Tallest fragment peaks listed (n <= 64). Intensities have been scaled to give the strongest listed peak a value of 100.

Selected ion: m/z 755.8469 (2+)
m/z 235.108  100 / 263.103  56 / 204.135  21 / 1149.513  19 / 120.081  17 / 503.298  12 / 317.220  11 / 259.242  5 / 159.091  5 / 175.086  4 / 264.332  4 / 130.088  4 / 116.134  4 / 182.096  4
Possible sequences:
  DFVSEDWEWIGK (confidence 90%)
Mass error: +1.1 ppm | Cleavages seen: 5 of 11 | Source protein: Putative RNA methyltransferase YpsC (ypsC, P50840) | Residues: 223-234 | Species: Bacillus subtilis | Precursor neutral mass: 1509.679 Da | Order not shown by the fragments: D1-F2, S4-E8, G11-K12
Marked peaks: {"immonium F": 120.081, "y1-NH3": 130.088, "immonium W": 159.091, "y2": 204.135, "a2": 235.108, "b2": 263.103, "y3": 317.220, "y4": 503.298, "y9": 1149.513}

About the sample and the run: The sample was taken from Bacillus subtilis subsp. subtilis str. 168. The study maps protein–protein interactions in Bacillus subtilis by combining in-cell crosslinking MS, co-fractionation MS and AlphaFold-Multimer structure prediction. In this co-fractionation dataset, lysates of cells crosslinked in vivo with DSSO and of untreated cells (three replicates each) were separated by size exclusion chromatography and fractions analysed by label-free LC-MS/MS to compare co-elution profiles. Conditions of this sample: strain: 168. The protease here was trypsin. Mass spectrometer: Q Exactive.